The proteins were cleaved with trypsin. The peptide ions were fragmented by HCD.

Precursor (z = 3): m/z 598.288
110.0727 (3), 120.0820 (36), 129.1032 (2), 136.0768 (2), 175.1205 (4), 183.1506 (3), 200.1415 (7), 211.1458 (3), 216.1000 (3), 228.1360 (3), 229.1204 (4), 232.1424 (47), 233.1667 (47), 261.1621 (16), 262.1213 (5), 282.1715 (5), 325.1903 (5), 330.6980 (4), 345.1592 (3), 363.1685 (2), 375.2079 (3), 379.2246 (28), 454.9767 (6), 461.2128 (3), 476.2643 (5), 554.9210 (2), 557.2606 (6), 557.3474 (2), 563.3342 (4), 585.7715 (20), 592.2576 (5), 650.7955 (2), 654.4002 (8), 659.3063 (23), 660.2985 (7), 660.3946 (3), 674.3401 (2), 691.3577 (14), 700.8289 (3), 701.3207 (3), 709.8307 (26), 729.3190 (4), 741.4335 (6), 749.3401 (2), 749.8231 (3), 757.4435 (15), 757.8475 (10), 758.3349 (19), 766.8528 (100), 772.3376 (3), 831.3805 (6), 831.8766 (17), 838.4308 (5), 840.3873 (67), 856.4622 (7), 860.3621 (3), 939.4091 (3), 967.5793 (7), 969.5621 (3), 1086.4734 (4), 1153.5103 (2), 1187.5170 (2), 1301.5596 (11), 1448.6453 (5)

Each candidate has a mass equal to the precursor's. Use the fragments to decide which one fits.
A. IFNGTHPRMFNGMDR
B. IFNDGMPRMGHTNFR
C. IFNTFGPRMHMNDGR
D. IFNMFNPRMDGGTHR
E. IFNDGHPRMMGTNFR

(C)

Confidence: firm
Ions assigned: 175.1205 y1 | 232.1424 y2 | 461.2128 y4 | 592.2576 y5 | 729.3190 y6 | 860.3621 y7 | 557.2606 y9^2 | 585.7715 y10^2 | 659.3063 y11^2 | 709.8307 y12^2 | 766.8528 y13^2 | 840.3873 y14^2 | 261.1621 b2 | 375.2079 b3 | 1153.5103 y10-NH3 | 650.7955 y11-NH3^2 | 700.8289 y12-H2O^2 | 701.3207 y12-NH3^2 | 757.8475 y13-H2O^2 | 758.3349 y13-NH3^2 | 831.3805 y14-H2O^2 | 831.8766 y14-NH3^2 | 233.1667 a2 | 216.1000 internal NT | 262.1213 internal FN | 345.1592 internal FNT-H2O | 363.1685 internal FNT | 110.0727 immonium H | 120.0820 immonium F